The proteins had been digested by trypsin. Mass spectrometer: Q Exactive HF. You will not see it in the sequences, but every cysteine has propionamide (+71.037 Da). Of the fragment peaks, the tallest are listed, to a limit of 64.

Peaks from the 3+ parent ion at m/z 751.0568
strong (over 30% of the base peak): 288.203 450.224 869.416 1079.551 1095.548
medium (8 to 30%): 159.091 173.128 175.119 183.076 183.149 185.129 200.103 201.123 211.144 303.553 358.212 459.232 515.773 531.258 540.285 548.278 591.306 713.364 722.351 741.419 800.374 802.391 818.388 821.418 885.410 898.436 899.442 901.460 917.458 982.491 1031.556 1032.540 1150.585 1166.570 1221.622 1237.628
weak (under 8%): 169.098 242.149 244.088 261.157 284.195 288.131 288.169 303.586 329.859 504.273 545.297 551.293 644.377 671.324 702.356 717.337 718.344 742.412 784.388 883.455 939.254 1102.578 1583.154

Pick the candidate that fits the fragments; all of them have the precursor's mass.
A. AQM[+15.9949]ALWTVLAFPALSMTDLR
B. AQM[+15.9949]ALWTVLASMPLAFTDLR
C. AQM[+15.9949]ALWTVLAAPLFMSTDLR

C, which is AQM[+15.9949]ALWTVLAAPLFMSTDLR. Matching the b and y ions to the spectrum gives 11 for A, 10 for B and 16 for C.

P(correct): 0.99
Peak assignments: 159.091 is imm(W), 169.098 is int AP, 173.128 is int TV-CO, 175.119 is y1, 183.076 is b2-NH3, 183.149 is int PL-CO, 185.129 is int AL, 200.103 is b2, 201.123 is int TV, 211.144 is int PL, 261.157 is int LF, 284.195 is int VLA, 288.131 is int WT, 288.203 is y2, 358.212 is int PLF, 504.273 is y4, 531.258 is b5, 540.285 is y9²⁺, 591.306 is y5, 717.337 is b6, 722.351 is y6, 800.374 is b7-H2O, 818.388 is b7, 869.416 is y7, 899.442 is b8-H2O, 917.458 is b8, 982.491 is y8, 1079.551 is y9, 1150.585 is y10, 1221.622 is y11